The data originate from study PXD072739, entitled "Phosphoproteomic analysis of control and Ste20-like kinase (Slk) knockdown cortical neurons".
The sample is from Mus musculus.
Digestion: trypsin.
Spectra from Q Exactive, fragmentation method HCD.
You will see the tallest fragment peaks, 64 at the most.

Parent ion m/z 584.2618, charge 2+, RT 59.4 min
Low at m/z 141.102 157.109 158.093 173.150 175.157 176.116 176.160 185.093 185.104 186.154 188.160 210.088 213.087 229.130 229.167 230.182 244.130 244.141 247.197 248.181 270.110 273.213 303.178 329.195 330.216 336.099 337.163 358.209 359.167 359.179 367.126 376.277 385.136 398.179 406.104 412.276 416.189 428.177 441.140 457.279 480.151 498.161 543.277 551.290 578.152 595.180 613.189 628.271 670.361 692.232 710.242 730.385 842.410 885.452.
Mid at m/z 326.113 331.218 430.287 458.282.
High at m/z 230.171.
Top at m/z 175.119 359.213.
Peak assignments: 157.11: y1-H2O+, 158.09: y1-NH3+, 175.12: y1+, 185.09: PD-CO internal, 213.09: PD internal, 230.17: tag ion, 270.11: PDG internal, 326.11: y2+, 331.22: a1+, 359.21: b1+, 385.14: PDGD internal, 430.29: a2+, 441.14: y3+, 458.28: b2+, 480.15: y4-H2O+, 498.16: y4+, 595.18: y5-H2O+, 613.19: y5+, 670.36: b4+, 692.23: y6-H2O+, 710.24: y6+, 842.41: b6+
Possible peptides:
- [TMT6plex]-EVPDGDC[Trioxidation]R, strong
PTMs: a TMT 6/10/11-plex tag on the N-terminus and trioxidation on C7
Elemental formula: C42[13C]4H75N12[15N]O20S
Theoretical neutral mass: 1166.5077 Da
Precursor error: +1.2 ppm
Share of listed intensity explained: 81%
Protein match: Fascin (Fscn1, Q61553)
Taxon: Mus musculus